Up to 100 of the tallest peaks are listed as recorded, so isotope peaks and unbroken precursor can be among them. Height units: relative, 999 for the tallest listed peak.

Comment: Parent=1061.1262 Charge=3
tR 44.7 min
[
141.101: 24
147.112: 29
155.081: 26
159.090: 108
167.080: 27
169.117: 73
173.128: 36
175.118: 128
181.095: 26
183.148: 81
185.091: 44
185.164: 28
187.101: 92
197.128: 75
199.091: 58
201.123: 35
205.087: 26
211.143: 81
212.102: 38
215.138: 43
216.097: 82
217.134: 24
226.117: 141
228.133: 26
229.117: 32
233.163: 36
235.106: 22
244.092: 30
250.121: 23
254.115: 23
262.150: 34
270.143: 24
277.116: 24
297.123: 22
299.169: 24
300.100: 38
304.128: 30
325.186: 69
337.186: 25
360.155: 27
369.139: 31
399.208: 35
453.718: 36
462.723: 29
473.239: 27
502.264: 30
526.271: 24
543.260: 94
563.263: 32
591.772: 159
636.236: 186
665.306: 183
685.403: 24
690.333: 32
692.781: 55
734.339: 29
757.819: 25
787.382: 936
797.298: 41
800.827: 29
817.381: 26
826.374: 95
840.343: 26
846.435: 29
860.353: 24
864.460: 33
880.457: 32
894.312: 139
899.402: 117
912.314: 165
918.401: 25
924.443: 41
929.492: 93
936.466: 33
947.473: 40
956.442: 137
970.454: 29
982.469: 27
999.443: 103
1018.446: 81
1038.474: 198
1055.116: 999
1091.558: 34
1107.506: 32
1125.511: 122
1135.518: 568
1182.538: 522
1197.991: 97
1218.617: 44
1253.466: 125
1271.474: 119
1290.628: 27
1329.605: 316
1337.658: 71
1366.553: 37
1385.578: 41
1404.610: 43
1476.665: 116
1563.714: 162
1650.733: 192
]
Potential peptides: {"EGMGGGGGGHDPFDIFSSFFGSGGHPFGSHSR": 0.99}
Chemical formula: C140H189N41O44S
Error: +1.1 ppm
Matched intensity: 69%
Cleavages seen: 18 of 31
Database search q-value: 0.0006
From protein: Chaperone protein dnaJ 2 (ATJ2, P42825)
Residues: 81-112
Protein's organism: Arabidopsis thaliana
Order not fixed by the main ion series: E1-H10, P12-D14, G28-S29
Ions assigned:
y1 175.12
int DI-CO 201.12
int DI 229.12
int FS 235.11
y2 262.15
b3-H2O 300.10
int DPF 360.16
y3 399.21
y8-H2O++ 453.72
y8++ 462.72
int PFDI 473.24
y5 543.26
y11++ 563.26
y12++ 591.77
b14++ 636.24
y13++ 665.31
y6 690.33
b15++ 692.78
y7 787.38
b10 797.30
b17-H2O++ 800.83
b11-H2O 894.31
y17++ 899.40
b11 912.31
y8 924.44
y10 1038.47
prec-H2O+++ 1055.12
y11-H2O 1107.51
y11 1125.51
y21++ 1135.52
y12 1182.54
b25++ 1197.99
b14-H2O 1253.47
b14 1271.47
y13 1329.61
b15-H2O 1366.55
y14 1476.67
y15 1563.71
y16 1650.73

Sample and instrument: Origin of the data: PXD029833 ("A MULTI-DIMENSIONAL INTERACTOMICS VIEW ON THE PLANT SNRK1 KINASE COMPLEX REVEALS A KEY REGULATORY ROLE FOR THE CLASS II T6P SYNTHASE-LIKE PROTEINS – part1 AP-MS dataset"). Species: Arabidopsis thaliana. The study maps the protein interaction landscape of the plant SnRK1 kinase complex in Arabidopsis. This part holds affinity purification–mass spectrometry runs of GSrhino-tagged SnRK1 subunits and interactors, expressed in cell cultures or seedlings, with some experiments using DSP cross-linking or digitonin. Protease for the digest: trypsin.